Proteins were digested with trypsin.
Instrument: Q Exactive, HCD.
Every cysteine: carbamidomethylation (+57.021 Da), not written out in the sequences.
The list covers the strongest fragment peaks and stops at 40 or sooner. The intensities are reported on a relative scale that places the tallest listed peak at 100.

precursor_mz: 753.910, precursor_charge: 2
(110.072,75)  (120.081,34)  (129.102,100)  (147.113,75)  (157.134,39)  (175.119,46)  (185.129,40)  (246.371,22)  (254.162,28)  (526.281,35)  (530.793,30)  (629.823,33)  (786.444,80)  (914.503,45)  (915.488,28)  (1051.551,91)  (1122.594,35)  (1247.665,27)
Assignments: y_1 (175.119), y_6 (786.444), y_7 (914.503), y_8 (1051.551), y_8 2+ (526.281), y_9 (1122.594), b_2 (185.129), a_2 (157.134), H immonium (110.072)
Sequences that fit:
1. AIEAAHQLQEQLR [0.99]
Calculated mass: 1505.7950 Da
Explained intensity: 56%
Cleavages seen: 6 of 12
Observed mass: 1505.805 Da